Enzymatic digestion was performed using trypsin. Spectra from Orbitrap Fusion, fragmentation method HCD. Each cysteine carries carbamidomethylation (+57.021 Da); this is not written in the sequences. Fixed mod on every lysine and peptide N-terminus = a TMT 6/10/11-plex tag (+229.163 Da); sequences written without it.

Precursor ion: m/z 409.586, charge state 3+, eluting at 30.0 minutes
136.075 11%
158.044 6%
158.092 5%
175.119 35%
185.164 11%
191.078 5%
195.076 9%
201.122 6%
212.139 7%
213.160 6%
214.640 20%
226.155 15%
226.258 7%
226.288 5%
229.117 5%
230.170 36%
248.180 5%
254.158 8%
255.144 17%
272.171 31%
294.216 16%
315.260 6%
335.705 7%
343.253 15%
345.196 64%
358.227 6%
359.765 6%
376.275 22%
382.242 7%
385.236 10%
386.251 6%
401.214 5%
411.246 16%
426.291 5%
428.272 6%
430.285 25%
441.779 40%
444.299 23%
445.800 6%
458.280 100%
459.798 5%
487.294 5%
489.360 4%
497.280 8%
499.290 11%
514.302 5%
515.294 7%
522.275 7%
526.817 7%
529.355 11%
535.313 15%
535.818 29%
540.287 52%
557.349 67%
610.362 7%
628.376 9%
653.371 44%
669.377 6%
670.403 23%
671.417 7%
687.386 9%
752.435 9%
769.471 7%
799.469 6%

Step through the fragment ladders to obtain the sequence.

The uncharged mass of the precursor at m/z 409.586 (3+) is 1225.736 Da.

y series | from C-terminus | start H2O + H+ (19.018):
y1 175.119: +156.101 = R
y2 272.171: +97.052 = P
y3 428.272: +156.101 = R
y5 670.403: +242.131 = a mass that would fit E + L/I
y6 769.471: +99.068 = V
Final y -> MH+: 457.27 = a mass that would fit D + L/I, or E + V, or M + P, after taking off the terminal +229.16

From the N-terminus, the b series, with one proton (1.007) as its origin:
b1 345.196: +344.189 = D with the terminal +229.16
b2 458.280: +113.084 = L/I
b3 557.349: +99.069 = V
b5 799.469: +242.120 = a mass that would fit E + L/I, or N + Q
End of the b ladder to MH+ - H2O: 409.26 = an unassigned stretch

So far the sequence reads DLV<242.120>RPR, with masses in place of the unread parts. Mass does not tell L from I, so L stands for either.

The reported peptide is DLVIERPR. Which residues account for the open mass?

IE weighs 242.127, for the gap of 242.120.
The peptide's calculated mass is 1225.735 Da.

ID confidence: near certain, 98%
Assignments: 458.280 b2, 557.349 b3, 345.196 b1, 540.287 y4-NH3, 653.371 y5-NH3, 441.779 y7^2, 230.170 whole tag, 175.119 y1, 272.171 y2, 430.285 a2, 670.403 y5, 214.640 y3^2, 255.144 y2-NH3, 411.246 y3-NH3, 185.164 internal LV-CO, 529.355 a3, 385.236 y6^2, 752.435 y6-NH3, 254.158 y2-H2O, 526.817 b7^2, 335.705 y5^2, 769.471 y6, 213.160 internal LV, 428.272 y3, 799.469 b5, 158.092 y1-NH3